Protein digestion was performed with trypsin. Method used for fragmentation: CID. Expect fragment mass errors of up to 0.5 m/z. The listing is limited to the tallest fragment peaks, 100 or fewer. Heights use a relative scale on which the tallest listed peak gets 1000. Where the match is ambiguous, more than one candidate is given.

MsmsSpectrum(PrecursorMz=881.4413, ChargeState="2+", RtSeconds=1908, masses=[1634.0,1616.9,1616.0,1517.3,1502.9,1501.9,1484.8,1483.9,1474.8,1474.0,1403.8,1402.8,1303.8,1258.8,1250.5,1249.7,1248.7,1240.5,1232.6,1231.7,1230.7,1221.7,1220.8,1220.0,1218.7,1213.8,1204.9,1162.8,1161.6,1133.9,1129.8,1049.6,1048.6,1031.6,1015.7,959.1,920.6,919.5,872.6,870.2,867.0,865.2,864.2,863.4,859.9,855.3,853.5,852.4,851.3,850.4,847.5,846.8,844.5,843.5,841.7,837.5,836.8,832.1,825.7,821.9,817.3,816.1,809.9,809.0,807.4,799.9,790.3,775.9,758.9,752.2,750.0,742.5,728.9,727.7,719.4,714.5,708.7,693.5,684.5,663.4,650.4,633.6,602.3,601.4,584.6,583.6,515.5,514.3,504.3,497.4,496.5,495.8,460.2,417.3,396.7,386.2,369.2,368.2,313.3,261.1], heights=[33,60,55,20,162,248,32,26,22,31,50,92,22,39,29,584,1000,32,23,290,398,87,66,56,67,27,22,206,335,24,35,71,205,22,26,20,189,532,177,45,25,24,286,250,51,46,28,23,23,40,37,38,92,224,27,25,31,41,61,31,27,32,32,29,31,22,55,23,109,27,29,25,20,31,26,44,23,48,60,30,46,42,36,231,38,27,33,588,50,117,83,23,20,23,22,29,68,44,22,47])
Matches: {"VFTRENGDELSPGVNK": "99%"}
Monoisotopic mass: 1760.8693 Da; Bond coverage: 11 of 15; Taxon: Butyrivibrio fibrisolvens; Measured neutral mass: 1760.868 Da; Stretches of unproven order: V1-R4, G7-D8
Peak assignments: [(417.3, "y4+"), (514.3, "y5+ +P"), (601.4, "y6+ +S"), (714.5, "y7+ +L"), (843.5, "y8+ +E"), (1015.7, "y10+ +GD"), (1258.8, "y12+ +EN"), (504.3, "b4+"), (633.6, "b5+ +E"), (919.5, "b8+ +NGD"), (1048.6, "b9+ +E"), (1161.6, "b10+ +L"), (1248.7, "b11+ +S"), (1402.8, "b13+ +PG"), (1501.9, "b14+ +V"), (1616.0, "b15+ +N"), (496.5, "y5-H2O+"), (497.4, "y5-NH3+"), (1031.6, "b9-NH3+"), (1230.7, "b11-H2O+"), (1483.9, "b14-H2O+"), (1484.8, "b14-NH3+"), (719.4, "a6+"), (872.6, "parent-H2O++"), (515.5, "y5+ isotope"), (602.3, "y6+ isotope"), (844.5, "y8+ isotope"), (920.6, "b8+ isotope"), (1049.6, "b9+ isotope"), (1162.8, "b10+ isotope"), (1231.7, "b11-H2O+ isotope"), (1249.7, "b11+ isotope"), (1403.8, "b13+ isotope"), (1502.9, "b14+ isotope"), (1616.9, "b15+ isotope")]